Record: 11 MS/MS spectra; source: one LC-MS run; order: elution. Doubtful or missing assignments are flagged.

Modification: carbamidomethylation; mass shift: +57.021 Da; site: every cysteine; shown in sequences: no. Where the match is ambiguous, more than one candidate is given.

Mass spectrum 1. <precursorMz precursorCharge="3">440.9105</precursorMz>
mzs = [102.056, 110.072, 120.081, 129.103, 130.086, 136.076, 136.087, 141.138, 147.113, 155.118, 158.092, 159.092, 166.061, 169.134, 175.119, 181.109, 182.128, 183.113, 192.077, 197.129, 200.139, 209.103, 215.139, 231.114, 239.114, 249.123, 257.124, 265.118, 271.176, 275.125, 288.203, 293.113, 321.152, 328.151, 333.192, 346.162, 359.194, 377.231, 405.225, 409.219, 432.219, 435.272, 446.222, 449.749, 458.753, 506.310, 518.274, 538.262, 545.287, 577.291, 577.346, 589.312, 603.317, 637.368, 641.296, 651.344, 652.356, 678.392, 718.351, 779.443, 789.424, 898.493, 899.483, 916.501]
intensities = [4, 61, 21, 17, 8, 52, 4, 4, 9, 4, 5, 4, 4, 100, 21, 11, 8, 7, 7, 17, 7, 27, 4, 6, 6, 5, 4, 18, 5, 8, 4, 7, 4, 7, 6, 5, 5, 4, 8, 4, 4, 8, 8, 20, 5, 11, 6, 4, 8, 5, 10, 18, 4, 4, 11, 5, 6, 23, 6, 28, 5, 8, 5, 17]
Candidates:
1) (+26)-AVAHHTTAAFIR (highly likely, 85%)
Fragment matches: 110.072 H immonium; 120.081 F immonium; 158.092 y1-NH3; 169.134 a2; 175.119 y1; 181.109 AH-CO internal; 197.129 b2; 209.103 AH internal; 239.114 HT internal; 271.176 y2-NH3; 275.125 HH internal; 288.203 y2; 346.162 AHH internal; 377.231 a4; 405.225 b4; 435.272 y3; 449.749 y8-H2O++; 458.753 y8++; 506.310 y4; 518.274 y9-H2O++; 577.346 y5; 678.392 y6; 779.443 y7; 898.493 y8-H2O; 899.483 y8-NH3; 916.501 y8

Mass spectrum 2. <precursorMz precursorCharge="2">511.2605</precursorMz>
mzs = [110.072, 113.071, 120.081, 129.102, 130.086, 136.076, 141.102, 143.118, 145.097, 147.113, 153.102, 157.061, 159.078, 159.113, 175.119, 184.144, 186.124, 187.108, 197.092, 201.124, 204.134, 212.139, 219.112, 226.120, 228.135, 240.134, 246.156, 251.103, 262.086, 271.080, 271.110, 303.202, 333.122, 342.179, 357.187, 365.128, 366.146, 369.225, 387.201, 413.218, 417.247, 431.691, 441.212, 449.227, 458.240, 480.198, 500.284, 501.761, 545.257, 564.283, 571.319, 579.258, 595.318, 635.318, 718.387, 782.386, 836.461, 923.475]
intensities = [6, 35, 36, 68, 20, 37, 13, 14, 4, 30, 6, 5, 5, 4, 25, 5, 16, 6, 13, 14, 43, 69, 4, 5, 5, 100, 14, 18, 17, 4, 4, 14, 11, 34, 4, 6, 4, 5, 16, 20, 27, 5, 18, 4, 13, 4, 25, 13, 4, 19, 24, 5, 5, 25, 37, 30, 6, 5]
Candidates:
1) (+26)-VNFAM(ox)NVGK (highly likely, 90%)
Fragment matches: 120.081 F immonium; 129.102 y1-H2O; 130.086 y1-NH3; 147.113 y1; 186.124 y2-H2O; 187.108 y2-NH3; 204.134 y2; 212.139 a2; 219.112 FA internal; 240.134 b2; 262.086 M(ox)N internal; 303.202 y3; 333.122 AM(ox)N internal; 366.146 FAM(ox) internal; 387.201 b3; 417.247 y4; 441.212 b4-NH3; 458.240 b4; 500.284 y5-CH4SO; 564.283 y5; 571.319 y6-CH4SO; 635.318 y6; 718.387 y7-CH4SO; 782.386 y7

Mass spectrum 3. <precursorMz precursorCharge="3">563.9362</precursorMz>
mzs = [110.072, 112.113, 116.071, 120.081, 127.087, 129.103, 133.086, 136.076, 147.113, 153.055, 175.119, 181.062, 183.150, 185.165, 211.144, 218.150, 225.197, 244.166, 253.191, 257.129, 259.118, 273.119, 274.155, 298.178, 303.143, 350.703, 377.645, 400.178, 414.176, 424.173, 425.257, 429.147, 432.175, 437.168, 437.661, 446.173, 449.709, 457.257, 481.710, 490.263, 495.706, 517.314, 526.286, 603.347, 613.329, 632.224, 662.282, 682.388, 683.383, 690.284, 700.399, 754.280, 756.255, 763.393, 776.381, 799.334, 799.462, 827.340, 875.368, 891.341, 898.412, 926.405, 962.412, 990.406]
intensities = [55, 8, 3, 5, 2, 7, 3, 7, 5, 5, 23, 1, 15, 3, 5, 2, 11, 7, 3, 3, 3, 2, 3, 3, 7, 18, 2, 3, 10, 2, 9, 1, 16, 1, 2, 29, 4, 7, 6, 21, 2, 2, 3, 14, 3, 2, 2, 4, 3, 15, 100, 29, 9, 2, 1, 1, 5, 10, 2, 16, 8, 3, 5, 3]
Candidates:
1) NM(ox)QNVEHVPLSLDR with a sodium ion in place of a proton (+21.982 Da); the site is not settled (about even, 40%)
Fragment matches: 110.072 H immonium; 175.119 y1; 183.150 PL-CO internal; 211.144 PL internal; 273.119 y2-NH3; 298.178 PLS internal; 350.703 y6++; 437.168 b7-H2O++; 437.661 b7-NH3++; 446.173 b7++; 490.263 y4; 495.706 b8++; 526.286 PLSLD internal; 603.347 y5; 682.388 y6-H2O; 690.284 b6-CH4SO; 700.399 y6; 754.280 b6; 799.462 y7; 827.340 b7-CH4SO; 891.341 b7; 926.405 b8-CH4SO; 962.412 a8; 990.406 b8

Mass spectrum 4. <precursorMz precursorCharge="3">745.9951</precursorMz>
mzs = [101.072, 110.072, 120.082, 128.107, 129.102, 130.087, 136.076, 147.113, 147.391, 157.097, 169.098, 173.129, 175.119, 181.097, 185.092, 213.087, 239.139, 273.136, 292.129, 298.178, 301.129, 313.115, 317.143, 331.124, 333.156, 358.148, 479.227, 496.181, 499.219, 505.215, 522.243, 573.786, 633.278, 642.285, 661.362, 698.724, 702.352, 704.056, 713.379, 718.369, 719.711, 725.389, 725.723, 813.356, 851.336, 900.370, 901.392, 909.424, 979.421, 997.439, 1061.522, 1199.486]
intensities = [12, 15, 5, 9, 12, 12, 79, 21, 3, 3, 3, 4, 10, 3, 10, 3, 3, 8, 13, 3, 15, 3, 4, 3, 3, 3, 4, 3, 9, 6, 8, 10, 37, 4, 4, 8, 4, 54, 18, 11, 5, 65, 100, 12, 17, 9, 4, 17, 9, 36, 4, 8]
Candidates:
1) HYGFQLYQSDPSGNYGGW(diox)K (highly likely, 85%)
Fragment matches: 101.072 Q immonium; 110.072 H immonium; 120.082 F immonium; 129.102 y1-H2O; 130.087 y1-NH3; 136.076 Y immonium; 147.113 y1; 157.097 PS-CO internal; 185.092 PS internal; 213.087 DP internal; 273.136 a2; 292.129 YQ internal; 301.129 b2; 313.115 QSD-H2O internal; 317.143 b5++; 331.124 QSD internal; 333.156 GFQ internal; 358.148 b3; 479.227 y4; 496.181 YGGW(diox) internal; 499.219 y9++; 505.215 b4; 633.278 b5; 642.285 y5; 813.356 y7; 900.370 y8; 909.424 b7; 979.421 y9-H2O; 997.439 y9; 1199.486 y11

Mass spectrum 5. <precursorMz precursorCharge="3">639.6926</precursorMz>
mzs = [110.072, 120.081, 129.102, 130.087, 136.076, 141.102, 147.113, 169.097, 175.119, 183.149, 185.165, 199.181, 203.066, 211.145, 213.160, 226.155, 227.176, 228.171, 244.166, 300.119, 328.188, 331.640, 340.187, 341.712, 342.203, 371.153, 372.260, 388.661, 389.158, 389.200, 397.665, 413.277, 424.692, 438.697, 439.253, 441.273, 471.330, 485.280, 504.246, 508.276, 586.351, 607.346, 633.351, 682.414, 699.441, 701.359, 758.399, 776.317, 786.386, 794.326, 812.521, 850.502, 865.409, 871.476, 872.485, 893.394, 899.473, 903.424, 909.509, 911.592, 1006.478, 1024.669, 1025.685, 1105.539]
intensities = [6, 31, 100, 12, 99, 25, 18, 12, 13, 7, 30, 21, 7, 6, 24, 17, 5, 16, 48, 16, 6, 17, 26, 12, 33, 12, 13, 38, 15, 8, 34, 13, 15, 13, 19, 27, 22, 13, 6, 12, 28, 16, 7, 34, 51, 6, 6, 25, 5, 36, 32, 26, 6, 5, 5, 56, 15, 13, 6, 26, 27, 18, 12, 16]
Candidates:
1) RYCP(ox)NSVLVIIDVKPK (more likely than not, 70%)
Fragment matches: 129.102 y1-H2O; 130.087 y1-NH3; 136.076 Y immonium; 147.113 y1; 185.165 VL-CO internal; 199.181 II-CO internal; 213.160 VL internal; 226.155 y2-H2O; 227.176 II internal; 228.171 VK internal; 244.166 y2; 328.188 IDV internal; 341.712 y6-NH3++; 342.203 IID internal; 372.260 y3; 388.661 b6-H2O++; 389.158 b6-NH3++; 397.665 b6++; 441.273 VIID internal; 471.330 y4; 586.351 y5; 682.414 y6-NH3; 699.441 y6; 776.317 b6-H2O; 794.326 b6; 812.521 y7; 893.394 b7; 911.592 y8; 1006.478 b8; 1024.669 y9; 1105.539 b9

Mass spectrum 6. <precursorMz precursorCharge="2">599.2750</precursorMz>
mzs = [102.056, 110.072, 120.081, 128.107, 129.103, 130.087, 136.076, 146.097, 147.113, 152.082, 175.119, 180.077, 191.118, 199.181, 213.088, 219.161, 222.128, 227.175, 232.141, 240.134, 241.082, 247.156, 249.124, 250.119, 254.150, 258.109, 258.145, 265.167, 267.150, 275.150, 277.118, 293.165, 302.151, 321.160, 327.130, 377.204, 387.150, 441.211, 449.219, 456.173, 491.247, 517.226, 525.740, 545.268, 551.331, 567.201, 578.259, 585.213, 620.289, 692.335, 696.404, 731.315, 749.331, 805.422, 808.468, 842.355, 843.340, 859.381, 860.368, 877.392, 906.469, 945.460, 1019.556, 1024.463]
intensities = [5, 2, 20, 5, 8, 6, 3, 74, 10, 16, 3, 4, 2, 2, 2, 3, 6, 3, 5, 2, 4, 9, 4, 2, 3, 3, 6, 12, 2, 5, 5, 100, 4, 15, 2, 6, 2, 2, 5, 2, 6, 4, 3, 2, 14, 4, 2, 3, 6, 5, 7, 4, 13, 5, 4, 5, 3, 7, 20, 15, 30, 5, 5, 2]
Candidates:
1) (+26)-FFQEENTEK (more likely than not, 80%)
Fragment matches: 102.056 E immonium; 120.081 F immonium; 129.103 y1-H2O; 130.087 y1-NH3; 146.097 a1; 147.113 y1; 258.109 QE internal; 258.145 y2-H2O; 293.165 a2; 321.160 b2; 377.204 y3; 387.150 QEE internal; 449.219 b3; 491.247 y4; 578.259 b4; 620.289 y5; 731.315 y6-H2O; 749.331 y6; 859.381 y7-H2O; 860.368 y7-NH3; 877.392 y7; 1024.463 y8

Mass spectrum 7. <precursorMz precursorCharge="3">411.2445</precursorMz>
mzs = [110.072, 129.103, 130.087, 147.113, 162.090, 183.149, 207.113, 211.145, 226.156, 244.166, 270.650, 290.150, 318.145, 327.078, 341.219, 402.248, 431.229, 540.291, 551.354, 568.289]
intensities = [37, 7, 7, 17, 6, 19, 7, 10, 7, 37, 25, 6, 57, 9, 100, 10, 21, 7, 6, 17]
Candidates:
1) (+26)-YQIHIPLPPK (highly likely, 90%)
Fragment matches: 110.072 H immonium; 129.103 y1-H2O; 130.087 y1-NH3; 147.113 y1; 162.090 a1; 183.149 IP-CO internal; 211.145 IP internal; 226.156 y2-H2O; 244.166 y2; 290.150 a2; 318.145 b2; 341.219 y3; 431.229 b3; 540.291 a4; 551.354 y5; 568.289 b4

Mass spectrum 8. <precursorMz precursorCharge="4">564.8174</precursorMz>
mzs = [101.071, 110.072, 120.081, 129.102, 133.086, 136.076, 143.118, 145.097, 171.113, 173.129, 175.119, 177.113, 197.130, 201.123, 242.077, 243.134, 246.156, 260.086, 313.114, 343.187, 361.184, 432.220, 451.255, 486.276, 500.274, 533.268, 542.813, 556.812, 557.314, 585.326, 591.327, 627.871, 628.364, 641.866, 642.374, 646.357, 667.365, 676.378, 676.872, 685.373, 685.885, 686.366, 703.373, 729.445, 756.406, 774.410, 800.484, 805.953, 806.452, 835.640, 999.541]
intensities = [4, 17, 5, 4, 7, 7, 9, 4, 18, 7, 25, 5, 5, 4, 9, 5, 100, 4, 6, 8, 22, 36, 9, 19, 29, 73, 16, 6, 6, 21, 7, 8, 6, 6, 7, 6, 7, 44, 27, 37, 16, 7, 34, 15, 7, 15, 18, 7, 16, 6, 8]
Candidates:
1) (ac)-KILHVDNHIGISIAGLTADAR (highly likely, 85%)
Fragment matches: 110.072 H immonium; 143.118 a1; 171.113 b1; 173.129 IS-CO internal; 175.119 y1; 201.123 IS internal; 246.156 y2; 343.187 y7-H2O++; 361.184 y3; 432.220 y4; 500.274 b8++; 533.268 y5; 556.812 b9++; 557.314 b9++ iso1; 585.326 b10++; 641.866 b11++; 646.357 y6; 676.378 b12-H2O++; 676.872 b12-NH3++; 703.373 y7; 756.406 y8-H2O; 774.410 y8; 805.953 b15++; 999.541 b8

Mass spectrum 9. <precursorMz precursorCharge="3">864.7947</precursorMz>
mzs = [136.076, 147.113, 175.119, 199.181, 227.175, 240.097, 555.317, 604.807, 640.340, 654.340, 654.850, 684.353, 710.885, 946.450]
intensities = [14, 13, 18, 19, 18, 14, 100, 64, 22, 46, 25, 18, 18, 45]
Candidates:
1) (+26)-KFHGILDQGEGVLIIFDEPPVDK (less likely, 35%)
Fragment matches: 147.113 y1; 199.181 IL-CO internal; 227.175 IL internal; 555.317 y5; 604.807 b11++; 654.340 b12++; 684.353 y6; 710.885 b13++; 946.450 y8

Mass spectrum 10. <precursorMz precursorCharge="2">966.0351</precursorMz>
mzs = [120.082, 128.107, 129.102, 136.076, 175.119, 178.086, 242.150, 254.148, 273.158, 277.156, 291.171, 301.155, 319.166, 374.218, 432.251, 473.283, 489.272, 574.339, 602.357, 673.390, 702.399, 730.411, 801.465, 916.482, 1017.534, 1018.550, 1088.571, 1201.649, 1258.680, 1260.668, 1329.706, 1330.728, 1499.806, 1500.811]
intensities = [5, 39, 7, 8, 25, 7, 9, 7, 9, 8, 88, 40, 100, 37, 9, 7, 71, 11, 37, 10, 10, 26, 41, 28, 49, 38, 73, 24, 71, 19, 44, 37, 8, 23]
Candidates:
1) (ac)-LYIGLAGLATDVQTVAQR (highly likely, 90%)
Fragment matches: 128.107 a1; 136.076 Y immonium; 175.119 y1; 242.150 GLA internal; 277.156 YI internal; 291.171 a2; 301.155 b2-H2O; 319.166 b2; 374.218 y3; 432.251 b3; 473.283 y4; 489.272 b4; 574.339 y5; 602.357 b5; 673.390 b6; 702.399 y6; 730.411 b7; 801.465 y7; 916.482 y8; 1017.534 y9; 1088.571 y10; 1201.649 y11; 1258.680 y12; 1329.706 y13; 1499.806 y15

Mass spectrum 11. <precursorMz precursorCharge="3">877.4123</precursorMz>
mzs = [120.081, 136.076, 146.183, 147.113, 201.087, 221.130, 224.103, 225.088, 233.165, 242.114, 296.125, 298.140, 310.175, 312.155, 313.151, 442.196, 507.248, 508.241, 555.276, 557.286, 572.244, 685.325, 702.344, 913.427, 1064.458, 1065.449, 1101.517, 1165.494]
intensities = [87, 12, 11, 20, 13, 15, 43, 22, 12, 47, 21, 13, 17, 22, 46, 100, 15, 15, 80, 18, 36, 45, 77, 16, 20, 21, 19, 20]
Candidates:
1) (ac)-QAAELFLDTVSTFTSYELM(ox)DYK (highly likely, 90%)
Fragment matches: 120.081 F immonium; 136.076 Y immonium; 147.113 y1; 201.087 AE internal; 224.103 b2-H2O; 225.088 b2-NH3; 242.114 b2; 296.125 b3-NH3; 310.175 y2; 313.151 b3; 442.196 b4; 508.241 y4-CH4SO; 555.276 b5; 572.244 y4; 685.325 y5; 702.344 b6; 913.427 b8-NH3; 1064.458 y8; 1165.494 y9

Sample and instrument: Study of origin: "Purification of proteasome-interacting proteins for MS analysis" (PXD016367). In terms of species, the sample is from Homo sapiens. Sample details: strain: HCT116; material: cells; genotype: PSMD6-EGFP-3xFLAG knock-in (homozygous); treatment: formaldehyde cross-linking 0.2%; extract: anti-FLAG pull-down, FLAG peptide elution. Enzyme: trypsin. The instrument in this experiment was Q Exactive; ions were fragmented by HCD.